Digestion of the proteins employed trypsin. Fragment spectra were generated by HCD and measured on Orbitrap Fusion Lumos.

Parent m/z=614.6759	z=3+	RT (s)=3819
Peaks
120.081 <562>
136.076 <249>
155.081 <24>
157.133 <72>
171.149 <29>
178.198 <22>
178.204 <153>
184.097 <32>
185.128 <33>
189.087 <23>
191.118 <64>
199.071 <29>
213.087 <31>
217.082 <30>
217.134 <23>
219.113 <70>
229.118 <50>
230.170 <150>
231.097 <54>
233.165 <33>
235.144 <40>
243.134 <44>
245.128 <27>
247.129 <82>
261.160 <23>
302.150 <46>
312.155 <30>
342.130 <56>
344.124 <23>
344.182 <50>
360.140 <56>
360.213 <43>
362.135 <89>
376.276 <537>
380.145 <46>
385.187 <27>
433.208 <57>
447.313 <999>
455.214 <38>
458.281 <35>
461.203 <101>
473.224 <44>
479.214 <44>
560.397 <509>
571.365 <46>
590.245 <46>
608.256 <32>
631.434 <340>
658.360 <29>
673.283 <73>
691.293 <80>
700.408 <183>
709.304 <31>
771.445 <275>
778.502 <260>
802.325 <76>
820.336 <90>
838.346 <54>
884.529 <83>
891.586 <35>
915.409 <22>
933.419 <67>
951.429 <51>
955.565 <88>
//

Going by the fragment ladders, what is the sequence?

The uncharged mass of the precursor at m/z 614.6759 (3+) is 1841.006 Da.

Reading the y ions from the C-terminus, with water plus a proton (19.018) as the start:
y1 376.276: +357.258 = K(+229.16)
y2 447.313: +71.037 = A
y3 560.397: +113.084 = L/I
y4 631.434: +71.037 = A
y5 778.502: +147.068 = F
y6 891.586: +113.084 = L/I
Remaining mass between the last y ion and MH+: 950.43 = an unread stretch

Starting from a proton (1.007), the b series reads from the N-terminus:
b2 217.082: +216.075 = possibly D + T, or E + S
b3 380.145: +163.063 = Y
b4 479.214: +99.069 = V
b5 608.256: +129.042 = E
b6 709.304: +101.048 = T
b7 838.346: +129.042 = E
b8 951.429: +113.083 = L/I

From these steps alone: [216.075]YVETELLFALAK[TMT6plex]. L is written for L/I.

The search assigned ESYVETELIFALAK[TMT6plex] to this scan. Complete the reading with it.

- ES: calculated 216.075, observed 216.075
Whole peptide: calculated 1841.003 Da, measured 1841.006.

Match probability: 99%
Peak assignments: 120.081 [imm(F)] | 136.076 [imm(Y)] | 157.133 [int(AL-28)] | 185.128 [int(AL)] | 189.087 [a2] | 191.118 [int(FA-28)] | 199.071 [b2-18] | 213.087 [int(ET-18)] | 217.082 [b2] | 219.113 [int(FA)] | 229.118 [int(VE)] | 230.170 [tag ion] | 231.097 [int(ET)] | 233.165 [int(IF-28)] | 243.134 [int(EL)] | 261.160 [int(IF)] | 342.130 [int(ETE-18)] | 344.182 [int(TEL)] | 360.140 [int(ETE)] | 362.135 [b3-18] | 376.276 [y1] | 380.145 [b3] | 447.313 [y2] | 461.203 [b4-18] | 473.224 [int(ETEL)] | 479.214 [b4] | 560.397 [y3] | 590.245 [b5-18] | 608.256 [b5] | 631.434 [y4] | 691.293 [b6-18] | 709.304 [b6] | 778.502 [y5] | 820.336 [b7-18] | 838.346 [b7] | 891.586 [y6] | 933.419 [b8-18] | 951.429 [b8]